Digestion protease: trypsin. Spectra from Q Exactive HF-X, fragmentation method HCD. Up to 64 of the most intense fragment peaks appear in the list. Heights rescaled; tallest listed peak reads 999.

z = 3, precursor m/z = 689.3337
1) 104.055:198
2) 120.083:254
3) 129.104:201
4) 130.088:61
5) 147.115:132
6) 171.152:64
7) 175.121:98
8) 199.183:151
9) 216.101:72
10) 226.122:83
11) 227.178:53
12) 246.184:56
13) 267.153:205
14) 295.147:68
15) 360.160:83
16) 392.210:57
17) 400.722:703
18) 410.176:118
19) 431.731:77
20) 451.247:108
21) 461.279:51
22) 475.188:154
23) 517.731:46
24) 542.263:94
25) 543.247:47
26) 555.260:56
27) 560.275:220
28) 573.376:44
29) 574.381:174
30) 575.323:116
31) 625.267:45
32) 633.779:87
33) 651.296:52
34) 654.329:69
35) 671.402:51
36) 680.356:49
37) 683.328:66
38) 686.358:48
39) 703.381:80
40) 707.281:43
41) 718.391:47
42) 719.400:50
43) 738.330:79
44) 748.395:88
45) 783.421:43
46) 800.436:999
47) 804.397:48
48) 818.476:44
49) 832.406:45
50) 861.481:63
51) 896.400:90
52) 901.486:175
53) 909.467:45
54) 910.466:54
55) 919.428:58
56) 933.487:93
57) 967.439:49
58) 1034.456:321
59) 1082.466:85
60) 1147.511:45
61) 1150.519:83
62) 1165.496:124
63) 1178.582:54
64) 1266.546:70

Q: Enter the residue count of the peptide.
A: 18 residues in total.

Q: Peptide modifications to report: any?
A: Nope.

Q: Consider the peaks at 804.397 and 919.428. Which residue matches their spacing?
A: The peaks are 115.031 apart, matching aspartate (D) with residue mass 115.027.

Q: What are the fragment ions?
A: {"147.115": "y1 +K", "246.184": "y2 +V", "461.279": "y4 +SQ", "575.323": "y5 +N", "703.381": "y6 +Q", "800.436": "y7 +P", "400.722": "y7++", "901.486": "y8 +T", "451.247": "y8++", "560.275": "b5", "804.397": "b7 +PF", "919.428": "b8 +D", "1034.456": "b9 +D", "517.731": "b9++", "1165.496": "b10 +M", "1266.546": "b11 +T", "633.779": "b11++", "129.104": "y1-H2O", "130.088": "y1-NH3", "686.358": "y6-NH3", "392.210": "y7-NH3++", "226.122": "b2-NH3", "542.263": "b5-H2O", "543.247": "b5-NH3", "625.267": "b11-NH3++", "683.328": "precursor-H2O+++", "216.101": "int SQ", "360.160": "int PFD", "475.188": "int PFDD", "555.260": "int PQNSQ", "654.329": "int PQNSQV", "707.281": "int PFDDMT", "104.055": "immonium M", "120.083": "immonium F"}

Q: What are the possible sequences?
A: KNSETPFDDMTPQNSQVK
ID confidence: secure
Likely also present: FFDAGTSGGM(ox)SGAR (2+, m/z 688.81): y1 175.121, b2 295.147, b3 410.176, y7 651.296, y8 738.330, y10 896.400, y11 967.439, y12 1082.466